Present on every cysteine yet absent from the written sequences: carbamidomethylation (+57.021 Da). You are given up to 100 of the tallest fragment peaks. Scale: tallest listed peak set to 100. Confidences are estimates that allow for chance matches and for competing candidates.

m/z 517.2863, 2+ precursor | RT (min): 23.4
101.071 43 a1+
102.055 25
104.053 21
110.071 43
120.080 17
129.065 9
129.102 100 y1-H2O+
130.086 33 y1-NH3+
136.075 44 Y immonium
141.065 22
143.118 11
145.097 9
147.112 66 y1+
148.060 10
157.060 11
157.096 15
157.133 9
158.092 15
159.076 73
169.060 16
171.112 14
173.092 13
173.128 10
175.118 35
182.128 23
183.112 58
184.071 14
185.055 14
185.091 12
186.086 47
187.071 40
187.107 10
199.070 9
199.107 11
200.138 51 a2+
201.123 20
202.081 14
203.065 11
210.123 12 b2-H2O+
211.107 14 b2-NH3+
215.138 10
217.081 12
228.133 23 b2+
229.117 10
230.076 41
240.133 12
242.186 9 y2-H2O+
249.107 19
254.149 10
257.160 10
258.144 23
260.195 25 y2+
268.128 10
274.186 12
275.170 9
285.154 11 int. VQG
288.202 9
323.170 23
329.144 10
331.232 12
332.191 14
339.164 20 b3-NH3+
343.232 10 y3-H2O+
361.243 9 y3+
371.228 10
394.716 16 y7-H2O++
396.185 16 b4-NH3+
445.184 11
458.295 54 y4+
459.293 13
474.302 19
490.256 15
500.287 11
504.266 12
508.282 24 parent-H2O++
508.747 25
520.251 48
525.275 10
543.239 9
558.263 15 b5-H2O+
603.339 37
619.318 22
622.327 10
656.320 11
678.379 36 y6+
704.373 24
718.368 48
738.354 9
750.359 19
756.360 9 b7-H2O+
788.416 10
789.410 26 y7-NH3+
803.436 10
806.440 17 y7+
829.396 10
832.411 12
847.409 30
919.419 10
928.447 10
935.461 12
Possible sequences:
1) QVQGYPTIK [99%]
PTMs: none; Theoretical neutral mass: 1032.5604 Da; Cleavages seen: 6 of 8; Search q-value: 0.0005; Neutral mass: 1032.558 Da; Order not fixed by the main ion series: Q1-V2, G4-Y5

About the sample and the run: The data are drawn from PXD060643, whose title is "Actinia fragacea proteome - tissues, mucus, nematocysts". The specimen is from Actinia fragacea. The protein sample was treated with trypsin for digestion. Mass spectrometer Q Exactive HF, fragmentation HCD.